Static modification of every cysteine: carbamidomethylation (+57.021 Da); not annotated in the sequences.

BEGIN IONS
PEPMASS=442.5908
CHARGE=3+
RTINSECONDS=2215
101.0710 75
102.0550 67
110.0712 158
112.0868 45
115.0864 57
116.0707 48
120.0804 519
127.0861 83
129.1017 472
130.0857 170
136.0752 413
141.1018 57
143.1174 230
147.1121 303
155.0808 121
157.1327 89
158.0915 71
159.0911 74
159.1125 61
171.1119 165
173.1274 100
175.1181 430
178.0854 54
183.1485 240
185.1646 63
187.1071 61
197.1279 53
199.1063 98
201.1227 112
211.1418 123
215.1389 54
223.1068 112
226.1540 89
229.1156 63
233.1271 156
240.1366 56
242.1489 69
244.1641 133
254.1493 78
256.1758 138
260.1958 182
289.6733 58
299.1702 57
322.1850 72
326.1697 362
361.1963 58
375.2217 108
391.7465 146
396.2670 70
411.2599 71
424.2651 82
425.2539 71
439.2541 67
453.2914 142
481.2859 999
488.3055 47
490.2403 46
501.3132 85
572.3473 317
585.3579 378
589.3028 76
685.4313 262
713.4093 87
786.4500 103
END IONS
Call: RVPAGPYPIDLK
How sure: 0.99
Monoisotopic mass: 1324.7503 Da
Mass error: +0.2 ppm
Intensity explained: 48%
Cleavages seen: 9 of 11
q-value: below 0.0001
From protein: Uncharacterized protein (PHATRDRAFT_49509, B7GAU8)
Protein positions: 534-545
Observed mass: 1324.751 Da
Fragment annotation: R-NH3 immonium (112.0868), b2-NH3^2+ (120.0804), y1-H2O (129.1017), y1-NH3 (130.0857), Y immonium (136.0752), y1 (147.1121), b2 (256.1758), y2 (260.1958), b6^2+ (289.6733), int(PID) (326.1697), y3 (375.2217), a4 (396.2670), b4 (424.2651), int(PIDL) (439.2541), a5 (453.2914), b5 (481.2859), y4 (488.3055), y5 (585.3579)

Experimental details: The specimen is from Phaeodactylum tricornutum. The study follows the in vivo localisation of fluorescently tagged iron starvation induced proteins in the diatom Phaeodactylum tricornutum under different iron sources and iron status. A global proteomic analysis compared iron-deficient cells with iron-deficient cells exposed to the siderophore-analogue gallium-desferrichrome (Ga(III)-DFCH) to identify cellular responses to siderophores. Experimental condition: material: cells. Peptides were produced with trypsin as the protease. Run on Q Exactive Plus.